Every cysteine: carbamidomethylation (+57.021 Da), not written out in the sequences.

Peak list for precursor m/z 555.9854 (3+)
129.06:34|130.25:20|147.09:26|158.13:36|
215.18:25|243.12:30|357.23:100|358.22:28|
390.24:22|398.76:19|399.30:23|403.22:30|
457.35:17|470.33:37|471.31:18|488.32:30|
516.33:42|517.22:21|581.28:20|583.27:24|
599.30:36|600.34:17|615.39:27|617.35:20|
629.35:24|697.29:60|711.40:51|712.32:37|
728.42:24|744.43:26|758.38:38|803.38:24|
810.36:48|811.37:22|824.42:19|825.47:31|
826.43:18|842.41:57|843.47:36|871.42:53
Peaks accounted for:
129.06  y1-H2O
147.09  y1
243.12  y2-NH3
357.23  y3
358.22  y3 13C
470.33  y4
581.28  b5-NH3 or y5-H2O
583.27  y10-H2O++
599.30  y5
600.34  y5 13C
711.40  b6
728.42  y6
824.42  b7
842.41  y7
843.47  y7 13C
Putative peptide: KPKEDLLNEELPLK
ID confidence: very strong, 99%
Modified residues: none
Matched intensity: 43%
Backbone bonds with an ion: 7 of 13
Species: Trichodesmium erythraeum
Neutral mass: 1664.934 Da

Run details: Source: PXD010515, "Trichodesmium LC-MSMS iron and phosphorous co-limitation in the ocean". Source species: Trichodesmium erythraeum IMS101. The enzyme used for digestion was trypsin. The spectra were recorded on Orbitrap Fusion. Fragment tolerance: 0.5 m/z.